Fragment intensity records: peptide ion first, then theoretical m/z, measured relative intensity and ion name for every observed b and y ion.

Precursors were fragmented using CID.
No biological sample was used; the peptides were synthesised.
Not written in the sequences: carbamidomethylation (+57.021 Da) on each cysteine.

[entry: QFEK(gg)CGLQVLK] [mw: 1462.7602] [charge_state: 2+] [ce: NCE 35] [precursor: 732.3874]
[817.4600, 100] = y7
[657.4294, 75] = y6
[530.3026, 66] = y8++
[487.3239, 47] = y4
[359.2653, 31] = y3
[594.8239, 28] = y9++
[260.1969, 27] = y2
[1188.6405, 27] = y9
[1059.5979, 22] = y8
[668.3581, 21] = y10++
[600.4079, 14] = y5
[1317.6620, 12] = b10
[659.3347, 11] = b10++
[647.3148, 10] = b4
[1204.5779, 8] = b9
[405.1768, 7] = b3
[977.4509, 7] = b7
[276.1343, 5] = b2
[602.7926, 5] = b9++
[864.3669, 5] = b6
[1105.5095, 5] = b8
[807.3454, 3] = b5
[404.1763, 2] = b5++
[489.2291, 2] = b7++
[553.2584, 2] = b8++
[1335.7090, 1] = y10

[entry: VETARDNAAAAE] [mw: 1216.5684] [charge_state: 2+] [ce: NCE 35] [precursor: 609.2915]
[535.7649, 100] = b11++
[999.4854, 59] = b10
[500.2463, 55] = b10++
[928.4483, 35] = b9
[219.0975, 19] = y2
[857.4112, 17] = b8
[1070.5225, 13] = b11
[989.4647, 9] = y10
[290.1347, 8] = y3
[464.7278, 6] = b9++
[361.1718, 5] = y4
[557.3042, 5] = b5
[495.2360, 4] = y10++
[786.3741, 4] = b7
[229.1183, 3] = b2
[429.2092, 3] = b8++
[432.2089, 2] = y5
[546.2518, 2] = y6
[661.2787, 2] = y7
[672.3311, 2] = b6
[817.3799, 2] = y8
[888.4170, 1] = y9

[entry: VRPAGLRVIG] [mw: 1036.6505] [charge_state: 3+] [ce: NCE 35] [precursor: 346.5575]
[425.2745, 100] = b8++
[481.2881, 77] = b5
[444.2929, 8] = y4
[297.6897, 7] = b6++
[375.7403, 6] = b7++
[391.7478, 5] = y8++
[279.1921, 4] = y5++
[307.7029, 4] = y6++
[241.1477, 3] = b5++
[189.1234, 2] = y2
[212.6370, 2] = b4++
[256.1768, 2] = b2
[288.1918, 2] = y3
[424.2667, 2] = b4
[557.3770, 2] = y5
[614.3984, 2] = y6
[469.7983, 1] = y9++

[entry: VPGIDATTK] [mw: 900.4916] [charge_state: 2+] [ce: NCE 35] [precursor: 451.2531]
[401.7189, 100] = y8++
[705.3777, 16] = y7
[802.4305, 6] = y8
[197.1284, 3] = b2
[535.2722, 3] = y5
[420.2453, 2] = y4
[482.2609, 1] = b5